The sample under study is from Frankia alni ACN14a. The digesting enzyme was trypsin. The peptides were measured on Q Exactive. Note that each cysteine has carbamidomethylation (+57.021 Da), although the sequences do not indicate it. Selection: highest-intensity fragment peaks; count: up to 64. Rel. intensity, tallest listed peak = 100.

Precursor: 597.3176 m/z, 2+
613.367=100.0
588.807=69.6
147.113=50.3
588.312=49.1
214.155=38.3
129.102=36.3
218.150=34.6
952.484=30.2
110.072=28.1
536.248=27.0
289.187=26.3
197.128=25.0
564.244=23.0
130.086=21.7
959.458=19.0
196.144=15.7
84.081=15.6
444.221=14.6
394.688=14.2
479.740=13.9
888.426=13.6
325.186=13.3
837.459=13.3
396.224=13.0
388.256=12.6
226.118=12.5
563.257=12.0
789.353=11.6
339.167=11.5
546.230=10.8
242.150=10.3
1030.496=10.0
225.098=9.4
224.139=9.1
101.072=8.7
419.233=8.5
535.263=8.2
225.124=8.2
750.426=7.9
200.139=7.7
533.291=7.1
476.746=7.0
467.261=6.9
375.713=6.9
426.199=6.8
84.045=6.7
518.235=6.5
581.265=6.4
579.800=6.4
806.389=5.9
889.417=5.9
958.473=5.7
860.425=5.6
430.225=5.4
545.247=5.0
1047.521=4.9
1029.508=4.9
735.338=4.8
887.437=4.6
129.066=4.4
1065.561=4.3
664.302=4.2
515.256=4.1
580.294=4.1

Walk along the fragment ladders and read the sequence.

The precursor sits at m/z 597.3176 with charge 2+, so the neutral mass is 1192.621 Da.

y series, read from the C-terminus, starting from water plus a proton (19.018):
y1 147.113: +128.095 = K
y2 218.150: +71.037 = A
y3 289.187: +71.037 = A
y4 388.256: +99.069 = V
y6 613.367: +225.111 = a gap, perhaps P + Q
y7 750.426: +137.059 = H
y8 837.459: +87.033 = S
y9 952.484: +115.025 = D
y10 1065.561: +113.077 = L/I
How far from the last y ion to MH+? 128.07 = Q

b series read N-terminus first; origin at a proton (1.007):
b2 242.150: +241.143 = a gap, perhaps L/I + Q
b(n) 581.265: +339.115 = an unresolved gap
b(n) 1047.521: +466.256 = an unresolved gap
Interval from the last b ion to the full peptide (MH+ less H2O): 128.10 = K

That gives QLDSH<225.111>VAAK; these steps do not settle the rest. L is written for L/I.

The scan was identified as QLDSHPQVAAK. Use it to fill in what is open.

225.111 Da is PQ, whose residues add up to 225.111.
Whole peptide: calculated 1192.620 Da, measured 1192.621.

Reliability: 99%
Peak labels:
147.113 y1+
218.150 y2+
289.187 y3+
388.256 y4+
613.367 y6+
750.426 y7+
375.713 y7++
837.459 y8+
419.233 y8++
952.484 y9+
476.746 y9++
1065.561 y10+
533.291 y10++
242.150 b2+
581.265 b5+
1047.521 b10+
129.102 y1-H2O+
130.086 y1-NH3+
200.139 y2-H2O+
224.139 b2-H2O+
225.124 b2-NH3+
339.167 b3-H2O+
426.199 b4-H2O+
563.257 b5-H2O+
564.244 b5-NH3+
789.353 b7-NH3+
394.688 b7-H2O++
887.437 b8-H2O+
888.426 b8-NH3+
444.221 b8-H2O++
958.473 b9-H2O+
959.458 b9-NH3+
479.740 b9-H2O++
1029.508 b10-H2O+
1030.496 b10-NH3+
515.256 b10-H2O++
101.072 a1+
214.155 a2+
588.312 parent-H2O++
588.807 parent-NH3++
225.098 internal-SH
226.118 internal-PQ
325.186 internal-PQV
396.224 internal-PQVA
467.261 internal-PQVAA
84.045 Imm-Q-NH3
84.081 Imm-K-NH3
110.072 Imm-H